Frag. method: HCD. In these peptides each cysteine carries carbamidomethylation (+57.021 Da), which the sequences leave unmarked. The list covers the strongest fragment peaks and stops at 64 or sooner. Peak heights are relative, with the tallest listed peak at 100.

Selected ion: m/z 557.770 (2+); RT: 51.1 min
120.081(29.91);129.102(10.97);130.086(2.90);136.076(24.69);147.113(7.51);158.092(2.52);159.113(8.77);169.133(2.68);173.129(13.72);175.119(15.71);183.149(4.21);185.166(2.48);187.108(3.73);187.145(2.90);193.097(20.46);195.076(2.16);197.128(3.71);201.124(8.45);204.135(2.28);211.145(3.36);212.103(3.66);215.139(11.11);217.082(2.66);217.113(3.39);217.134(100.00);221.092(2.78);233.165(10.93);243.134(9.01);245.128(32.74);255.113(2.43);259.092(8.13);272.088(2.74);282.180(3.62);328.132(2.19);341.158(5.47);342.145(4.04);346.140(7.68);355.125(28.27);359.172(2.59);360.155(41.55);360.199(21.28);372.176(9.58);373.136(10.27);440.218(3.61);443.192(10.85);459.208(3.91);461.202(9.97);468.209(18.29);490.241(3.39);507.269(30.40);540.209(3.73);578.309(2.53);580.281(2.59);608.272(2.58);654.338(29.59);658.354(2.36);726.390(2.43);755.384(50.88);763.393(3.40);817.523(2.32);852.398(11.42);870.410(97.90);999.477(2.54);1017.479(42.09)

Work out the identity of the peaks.
imm(F) (120.081), y1-NH3 (158.092), y1 (175.119), int(DT) (217.082), a2 (217.134), b2 (245.128), b3-H2O (342.145), b3 (360.155), y3 (360.199), b4-H2O (443.192), b4 (461.202), y4-NH3 (490.241), y4 (507.269), b5 (608.272), y5 (654.338), y6 (755.384), y7-H2O (852.398), y7 (870.410), y8-H2O (999.477), y8 (1017.479)

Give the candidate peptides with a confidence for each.
PFDTFFGQR, near certain, 99%

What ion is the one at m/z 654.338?
The ion y5 accounts for m/z 654.338: the last 5 residues (FFGQR), charge 1+.

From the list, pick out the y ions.
y1, y3, y4, y5, y6, y7 and y8.

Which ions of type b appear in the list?
b2, b3, b4 and b5.

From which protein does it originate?
DnaJ homolog subfamily B member 1 (DNAJB1, P25685), residues 111 to 119.